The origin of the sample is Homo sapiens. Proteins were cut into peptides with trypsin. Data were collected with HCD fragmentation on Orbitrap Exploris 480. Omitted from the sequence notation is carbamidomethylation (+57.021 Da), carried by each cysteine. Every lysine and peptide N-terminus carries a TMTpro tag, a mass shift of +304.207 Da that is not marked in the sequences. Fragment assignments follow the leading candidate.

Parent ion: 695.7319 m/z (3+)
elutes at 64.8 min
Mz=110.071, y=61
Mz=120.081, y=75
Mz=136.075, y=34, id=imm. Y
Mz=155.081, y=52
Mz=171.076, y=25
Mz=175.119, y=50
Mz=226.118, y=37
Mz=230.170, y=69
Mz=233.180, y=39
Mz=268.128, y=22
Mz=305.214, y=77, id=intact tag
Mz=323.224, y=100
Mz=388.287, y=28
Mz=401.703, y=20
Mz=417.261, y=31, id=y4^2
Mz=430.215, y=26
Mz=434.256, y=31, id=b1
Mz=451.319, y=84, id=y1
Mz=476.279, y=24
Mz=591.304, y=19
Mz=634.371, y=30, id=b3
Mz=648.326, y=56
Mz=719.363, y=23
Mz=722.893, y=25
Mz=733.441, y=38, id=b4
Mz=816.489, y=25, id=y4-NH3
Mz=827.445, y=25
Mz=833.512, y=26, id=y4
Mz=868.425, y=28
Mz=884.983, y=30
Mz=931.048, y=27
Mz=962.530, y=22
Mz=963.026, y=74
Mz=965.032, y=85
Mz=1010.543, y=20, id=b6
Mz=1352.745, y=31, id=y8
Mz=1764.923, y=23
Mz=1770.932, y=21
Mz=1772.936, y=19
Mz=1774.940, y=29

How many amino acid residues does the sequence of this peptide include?
Number of residues: 12.

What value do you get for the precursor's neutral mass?
With 1.00728 as the proton mass, (m/z − 1.00728) × 3 = 2084.174 Da.

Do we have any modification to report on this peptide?
The answer is no.

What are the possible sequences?
EVTVYNLEPERK (confidence 99%)